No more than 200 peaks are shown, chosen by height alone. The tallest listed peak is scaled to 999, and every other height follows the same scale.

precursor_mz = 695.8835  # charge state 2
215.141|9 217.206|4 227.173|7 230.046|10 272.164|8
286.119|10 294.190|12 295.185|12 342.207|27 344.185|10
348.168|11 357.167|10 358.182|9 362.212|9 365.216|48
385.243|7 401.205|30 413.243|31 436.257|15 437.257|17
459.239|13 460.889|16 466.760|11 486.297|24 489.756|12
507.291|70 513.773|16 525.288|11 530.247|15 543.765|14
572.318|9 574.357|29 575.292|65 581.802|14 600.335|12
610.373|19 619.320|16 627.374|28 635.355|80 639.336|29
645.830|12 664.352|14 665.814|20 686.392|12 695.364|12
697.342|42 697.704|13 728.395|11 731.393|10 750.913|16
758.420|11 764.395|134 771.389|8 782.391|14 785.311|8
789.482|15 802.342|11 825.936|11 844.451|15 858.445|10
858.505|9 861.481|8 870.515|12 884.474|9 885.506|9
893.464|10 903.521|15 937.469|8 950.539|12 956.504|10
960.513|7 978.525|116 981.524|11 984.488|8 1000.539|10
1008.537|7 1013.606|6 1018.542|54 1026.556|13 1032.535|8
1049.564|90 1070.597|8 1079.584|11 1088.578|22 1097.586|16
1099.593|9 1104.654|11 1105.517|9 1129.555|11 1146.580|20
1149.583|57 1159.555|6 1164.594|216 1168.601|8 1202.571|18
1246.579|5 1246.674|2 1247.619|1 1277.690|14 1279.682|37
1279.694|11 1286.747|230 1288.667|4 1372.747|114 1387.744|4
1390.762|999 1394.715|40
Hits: {"LLDAK[+86.0368]EQAAAFK": "90%"}
Error: +1.5 ppm | Bonds covered: 10 of 11 | Source protein: ATP-dependent RNA helicase DHX29 (Dhx29, Q6PGC1) | Residues: 269-280 | Measured neutral mass: 1389.752 Da
Marked peaks:
b2	227.173
b3	342.207
y3	365.216
a4	385.243
int(DAK[+86.0368])	401.205
b4	413.243
y4	436.257
y5	507.291
b9^2	513.773
y9^2	525.288
int(DAK[+86.0368]E)	530.247
b5	627.374
y6	635.355
y11^2	639.336
y7	764.395
b7	884.474
y8-H2O	960.513
y8	978.525
b9-H2O	1008.537
b9	1026.556
y9-NH3	1032.535
y9	1049.564
b10-H2O	1079.584
b10	1097.586
y10-H2O	1146.580
y10	1164.594
y11	1277.690
p	1390.762

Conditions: organism=Mus musculus. The digestion used trypsin. Recorded on timsTOF Pro. Fragments with a clear isotope pattern were recalculated as singly charged ions.